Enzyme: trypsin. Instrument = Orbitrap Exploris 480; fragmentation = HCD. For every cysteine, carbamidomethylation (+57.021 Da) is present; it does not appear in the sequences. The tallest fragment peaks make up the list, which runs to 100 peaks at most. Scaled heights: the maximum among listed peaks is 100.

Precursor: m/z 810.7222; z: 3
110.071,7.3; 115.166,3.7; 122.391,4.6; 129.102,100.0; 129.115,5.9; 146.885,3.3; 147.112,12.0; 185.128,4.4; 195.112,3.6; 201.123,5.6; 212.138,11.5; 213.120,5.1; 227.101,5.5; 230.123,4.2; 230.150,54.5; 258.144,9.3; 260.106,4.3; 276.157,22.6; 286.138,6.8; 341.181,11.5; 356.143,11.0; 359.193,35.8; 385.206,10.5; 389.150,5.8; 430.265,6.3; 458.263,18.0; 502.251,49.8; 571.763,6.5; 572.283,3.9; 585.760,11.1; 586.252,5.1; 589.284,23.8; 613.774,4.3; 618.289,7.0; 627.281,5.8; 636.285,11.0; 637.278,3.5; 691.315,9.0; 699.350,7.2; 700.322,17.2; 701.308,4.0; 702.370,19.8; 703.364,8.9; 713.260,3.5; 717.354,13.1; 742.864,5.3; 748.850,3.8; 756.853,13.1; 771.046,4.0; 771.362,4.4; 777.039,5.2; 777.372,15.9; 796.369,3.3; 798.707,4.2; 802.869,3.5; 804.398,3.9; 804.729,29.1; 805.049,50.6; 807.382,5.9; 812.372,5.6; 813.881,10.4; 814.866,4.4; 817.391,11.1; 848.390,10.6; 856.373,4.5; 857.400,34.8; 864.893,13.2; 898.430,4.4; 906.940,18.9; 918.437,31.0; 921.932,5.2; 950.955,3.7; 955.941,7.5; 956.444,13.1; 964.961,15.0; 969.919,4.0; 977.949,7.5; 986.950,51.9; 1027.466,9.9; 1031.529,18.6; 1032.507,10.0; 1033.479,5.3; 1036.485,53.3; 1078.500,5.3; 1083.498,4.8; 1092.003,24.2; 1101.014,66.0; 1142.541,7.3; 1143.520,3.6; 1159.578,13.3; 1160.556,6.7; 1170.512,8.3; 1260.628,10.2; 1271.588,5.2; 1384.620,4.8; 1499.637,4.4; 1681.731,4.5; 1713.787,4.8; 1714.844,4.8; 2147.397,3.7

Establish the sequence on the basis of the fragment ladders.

Neutral precursor mass: 2429.145 Da, from m/z 810.7222 at charge 3+.

y-ion ladder, read starting at the C-terminus, from H2O plus a proton (19.018):
y1 147.112: +128.094 = K
y2 276.157: +129.045 = E
y4 502.251: +226.094 = perhaps E + P (order unknown)
y5 589.284: +87.033 = S
y6 702.370: +113.086 = L/I
y7 817.391: +115.021 = D
y9 1031.529: +214.138 = perhaps L/I + T (order unknown)
y10 1159.578: +128.049 = Q
y11 1260.628: +101.050 = T
y? 1713.787: +453.159 = a stretch of undetermined residues
Delta mass, final y ion to intact peptide (MH+): 716.37 = a stretch of undetermined residues

With a proton (1.007) as the starting point, the b ladder from the N-terminus reads:
b2 230.150: +229.143 = perhaps K + T (order unknown)
b3 359.193: +129.043 = E
b4 458.263: +99.070 = V
b5 618.289: +160.026 = C(+57.02)
b6 717.354: +99.065 = V
b7 804.398: +87.044 = S
b? 918.437: +114.039 = maybe N, or G + G
b? 1033.479: +115.042 = D
b? 1271.588: +238.109 = perhaps H + T (order unknown)

b 1033.479 plus y 1260.628 differs from the neutral mass plus two protons by 137.05 = H

That gives [229.143]EVCVS[114.039]DHTQ[214.138]DLS[226.094]EK; these steps do not settle the rest. L = Leu or Ile.

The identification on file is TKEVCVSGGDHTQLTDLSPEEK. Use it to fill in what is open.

The gap of 229.143 is TK, calculated 229.143.
The gap of 114.039 is GG, calculated 114.043.
The gap of 214.138 is LT, calculated 214.132.
The gap of 226.094 is PE, calculated 226.095.
The whole peptide comes to 2429.138 Da, against 2429.145 measured.

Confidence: 0.99
Annotated peaks:
- 147.112: y(1)
- 276.157: y(2)
- 502.251: y(4)
- 589.284: y(5)
- 702.370: y(6)
- 817.391: y(7)
- 1031.529: y(9)
- 1159.578: y(10)
- 1260.628: y(11)
- 699.350: y(12)++
- 813.881: y(15)++
- 1713.787: y(16)
- 857.400: y(16)++
- 906.940: y(17)++
- 986.950: y(18)++
- 1036.485: y(19)++
- 1101.014: y(20)++
- 777.039: y(21)+++
- 230.150: b(2)
- 359.193: b(3)
- 458.263: b(4)
- 618.289: b(5)
- 717.354: b(6)
- 804.398: b(7)
- 918.437: b(9)
- 1033.479: b(10)
- 1170.512: b(11)
- 585.760: b(11)++
- 1271.588: b(12)
- 636.285: b(12)++
- 700.322: b(13)++
- 756.853: b(14)++
- 807.382: b(15)++
- 864.893: b(16)++
- 964.961: b(18)++
- 1142.541: b(21)++
- 129.102: y(1)-H2O
- 258.144: y(2)-H2O
- 286.138: y(5)-H2O++
- 848.390: y(16)-H2O++
- 898.430: y(17)-NH3++
- 977.949: y(18)-H2O++
- 1027.466: y(19)-H2O++
- 1092.003: y(20)-H2O++
- 212.138: b(2)-H2O
- 213.120: b(2)-NH3
- 341.181: b(3)-H2O
- 627.281: b(12)-H2O++
- 691.315: b(13)-H2O++
- 856.373: b(16)-NH3++
- 955.941: b(18)-H2O++
- 956.444: b(18)-NH3++
- 430.265: a(4)
- 804.729: p-H2O+++
- 805.049: p-NH3+++
- 201.123: internal LS
- 227.101: internal PE
- 260.106: internal VC
- 356.143: internal PEE
- 389.150: internal EVC
- 110.071: imm. H